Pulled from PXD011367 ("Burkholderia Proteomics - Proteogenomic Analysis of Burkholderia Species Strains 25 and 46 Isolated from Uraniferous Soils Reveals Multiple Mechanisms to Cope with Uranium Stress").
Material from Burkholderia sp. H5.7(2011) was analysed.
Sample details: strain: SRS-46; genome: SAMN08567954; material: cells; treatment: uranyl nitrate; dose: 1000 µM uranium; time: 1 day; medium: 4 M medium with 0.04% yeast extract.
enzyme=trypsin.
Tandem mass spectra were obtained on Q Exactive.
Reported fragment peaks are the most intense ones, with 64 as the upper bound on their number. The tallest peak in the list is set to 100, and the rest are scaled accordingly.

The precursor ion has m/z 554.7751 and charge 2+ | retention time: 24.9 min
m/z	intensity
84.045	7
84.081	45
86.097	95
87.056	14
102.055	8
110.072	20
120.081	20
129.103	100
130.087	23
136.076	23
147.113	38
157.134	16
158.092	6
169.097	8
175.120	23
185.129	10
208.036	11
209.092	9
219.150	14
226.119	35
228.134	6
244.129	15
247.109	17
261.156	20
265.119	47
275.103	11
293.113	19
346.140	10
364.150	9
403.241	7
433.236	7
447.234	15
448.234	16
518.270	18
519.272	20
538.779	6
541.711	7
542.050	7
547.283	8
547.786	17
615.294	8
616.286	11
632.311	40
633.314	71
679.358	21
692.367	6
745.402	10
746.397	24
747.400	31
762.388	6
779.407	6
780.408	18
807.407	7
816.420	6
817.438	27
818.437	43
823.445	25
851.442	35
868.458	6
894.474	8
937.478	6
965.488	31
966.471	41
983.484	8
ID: EYAINASNAR - 0.99
Calculated mass: 1107.5309 Da
Mass error: +4.3 ppm
Matched intensity: 28%
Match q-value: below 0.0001
Stretches of unproven order: E1-Y2, S7-A9
Interpreted peaks: {"84.045": "E-H2O immonium", "86.097": "L/I immonium", "87.056": "N immonium", "102.055": "a1", "136.076": "Y immonium", "158.092": "y1-NH3", "175.120": "y1", "265.119": "a2", "275.103": "b2-H2O", "293.113": "b2", "346.140": "b3-H2O", "364.150": "b3", "447.234": "y4", "518.270": "y5", "615.294": "y6-NH3", "632.311": "y6", "745.402": "y7", "816.420": "y8"}